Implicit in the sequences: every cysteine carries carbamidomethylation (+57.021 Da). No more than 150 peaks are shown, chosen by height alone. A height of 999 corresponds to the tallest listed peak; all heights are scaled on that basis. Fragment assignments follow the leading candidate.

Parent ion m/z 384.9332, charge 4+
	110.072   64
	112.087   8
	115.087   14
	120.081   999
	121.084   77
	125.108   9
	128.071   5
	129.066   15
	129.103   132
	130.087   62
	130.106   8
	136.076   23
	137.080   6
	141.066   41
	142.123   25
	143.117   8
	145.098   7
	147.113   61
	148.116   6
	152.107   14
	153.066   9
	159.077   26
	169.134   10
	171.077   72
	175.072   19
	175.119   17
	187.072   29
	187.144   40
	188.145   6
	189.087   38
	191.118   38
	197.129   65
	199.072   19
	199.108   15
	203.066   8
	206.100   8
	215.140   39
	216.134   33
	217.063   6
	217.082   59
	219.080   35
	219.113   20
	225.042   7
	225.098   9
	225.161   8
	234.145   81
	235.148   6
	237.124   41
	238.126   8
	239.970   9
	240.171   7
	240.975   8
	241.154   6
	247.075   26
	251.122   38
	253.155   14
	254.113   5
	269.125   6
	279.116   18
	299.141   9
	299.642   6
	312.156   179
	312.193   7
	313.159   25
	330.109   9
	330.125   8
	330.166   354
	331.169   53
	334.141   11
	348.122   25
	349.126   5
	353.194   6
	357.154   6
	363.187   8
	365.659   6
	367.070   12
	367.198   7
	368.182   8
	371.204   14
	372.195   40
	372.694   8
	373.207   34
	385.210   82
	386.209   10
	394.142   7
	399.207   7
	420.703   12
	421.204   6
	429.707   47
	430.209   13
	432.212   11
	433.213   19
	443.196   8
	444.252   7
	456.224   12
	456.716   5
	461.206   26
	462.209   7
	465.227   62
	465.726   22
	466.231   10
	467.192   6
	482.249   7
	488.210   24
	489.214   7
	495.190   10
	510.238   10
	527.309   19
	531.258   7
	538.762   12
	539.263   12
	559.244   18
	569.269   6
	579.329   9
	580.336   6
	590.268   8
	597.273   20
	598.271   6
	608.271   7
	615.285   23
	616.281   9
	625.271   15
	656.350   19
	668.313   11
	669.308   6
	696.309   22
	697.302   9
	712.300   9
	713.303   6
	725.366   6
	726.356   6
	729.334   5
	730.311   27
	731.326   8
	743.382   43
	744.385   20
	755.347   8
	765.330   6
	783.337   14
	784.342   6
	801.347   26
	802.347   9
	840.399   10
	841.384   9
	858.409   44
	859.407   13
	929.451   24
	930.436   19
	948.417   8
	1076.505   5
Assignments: 110.072 -> H immonium | 112.087 -> R-NH3 immonium | 120.081 -> F immonium | 121.084 -> F immonium 13C | 129.103 -> y_1-H2O | 130.087 -> y_1-NH3 | 130.106 -> y_1-H2O 13C | 147.113 -> y_1 | 148.116 -> y_1 13C | 159.077 -> internal-AD-CO | 175.072 -> internal-DS-CO | 187.072 -> internal-AD | 187.144 -> a_2 | 189.087 -> internal-TD-CO | 191.118 -> internal-FA-CO | 197.129 -> b_2-H2O | 199.072 -> internal-TD-H2O | 203.066 -> internal-DS | 215.140 -> b_2 | 216.134 -> y_2-H2O | 217.082 -> internal-TD | 219.080 -> internal-DM-CO | 219.113 -> internal-FA | 225.098 -> internal-HS | 234.145 -> y_2 | 235.148 -> y_2 13C | 247.075 -> internal-DM | 251.122 -> internal-MF-CO | 279.116 -> internal-MF | 312.156 -> b_3-H2O | 313.159 -> b_3-H2O 13C | 330.166 -> b_3 | 331.169 -> b_3 13C | 334.141 -> internal-FAD | 348.122 -> internal-TDM | 349.126 -> internal-TDM 13C | 353.194 -> y_3-H2O | 363.187 -> y_6-H2O²⁺ | 371.204 -> y_3 | 372.195 -> y_6²⁺ | 372.694 -> y_6²⁺ 13C | 394.142 -> internal-DMF | 420.703 -> y_7-H2O²⁺ | 421.204 -> y_7-H2O²⁺ 13C | 429.707 -> y_7²⁺ | 430.209 -> y_7²⁺ 13C | 433.213 -> a_4 | 443.196 -> b_4-H2O | 456.224 -> y_8-H2O²⁺ | 456.716 -> y_8-NH3²⁺ | 461.206 -> b_4 | 462.209 -> b_4 13C | 465.227 -> y_8²⁺ | 465.726 -> y_8²⁺ 13C | 466.231 -> y_8²⁺ 13C2 | 488.210 -> internal-DSER | 489.214 -> internal-DSER 13C | 495.190 -> internal-TDMF | 527.309 -> y_4 | 538.762 -> y_9²⁺ | 539.263 -> y_9²⁺ 13C | 590.268 -> b_5-H2O | 608.271 -> b_5 | 656.350 -> y_5 | 725.366 -> y_6-H2O | 726.356 -> y_6-NH3 | 743.382 -> y_6 | 744.385 -> y_6 13C | 840.399 -> y_7-H2O | 841.384 -> y_7-NH3 | 858.409 -> y_7 | 859.407 -> y_7 13C | 929.451 -> y_8 | 1076.505 -> y_9
Sequences that fit: {"LTDMFADSERHSK": 0.99}
Modifications: none
Formula: C64H101N19O23S
Calculated mass: 1535.7038 Da
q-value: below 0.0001
Source protein: tRNA pseudouridine synthase A-like protein (LtaPh_1909300, A0A640KFM5)
Protein's organism: Leishmania tarentolae
Observed mass: 1535.704 Da
Residues the ladder does not order: L1-T2

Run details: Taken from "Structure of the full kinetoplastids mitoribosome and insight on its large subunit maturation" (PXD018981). The study's record names Leishmania tarentolae and Trypanosoma cruzi cruzi. Enzymatic digestion was performed using trypsin. Instrument used: Q Exactive. Fragmentation used: HCD.